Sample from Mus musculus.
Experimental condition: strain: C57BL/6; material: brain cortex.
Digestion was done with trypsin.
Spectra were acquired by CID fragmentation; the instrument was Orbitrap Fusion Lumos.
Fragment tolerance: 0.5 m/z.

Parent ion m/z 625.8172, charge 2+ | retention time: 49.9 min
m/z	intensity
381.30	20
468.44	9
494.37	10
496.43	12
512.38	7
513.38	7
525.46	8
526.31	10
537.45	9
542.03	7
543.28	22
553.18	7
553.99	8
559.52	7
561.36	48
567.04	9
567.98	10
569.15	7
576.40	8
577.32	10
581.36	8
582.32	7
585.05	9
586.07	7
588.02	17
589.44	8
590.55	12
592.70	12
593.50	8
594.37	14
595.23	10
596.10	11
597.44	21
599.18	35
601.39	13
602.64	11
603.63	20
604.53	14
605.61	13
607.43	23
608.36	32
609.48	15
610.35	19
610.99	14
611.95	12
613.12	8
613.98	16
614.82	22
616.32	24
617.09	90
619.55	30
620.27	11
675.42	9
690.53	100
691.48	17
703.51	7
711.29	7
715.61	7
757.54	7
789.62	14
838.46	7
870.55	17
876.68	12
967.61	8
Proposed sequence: GSDDSVPVISFK
Probability: 99%
Modifications: none; Formula: C55H87N13O20; Precursor mass error: +0.7 ppm; Share of listed intensity explained: 41%; From protein: Ribosomal protein S6 kinase delta-1 (Rps6kc1, Q8BLK9); Location: 657-668; Taxon: Mus musculus; Residues the ladder does not order: S10-K12
Fragment annotation: 381.30 [y3]; 494.37 [y4]; 496.43 [y9++]; 543.28 [b6-H2O]; 553.99 [y10++]; 561.36 [b6]; 576.40 [y5-NH3]; 593.50 [y5]; 597.44 [y11++]; 617.09 [prec-H2O++]; 690.53 [y6]; 691.48 [y6 isotope]; 757.54 [b8]; 789.62 [y7]; 870.55 [b9]; 876.68 [y8]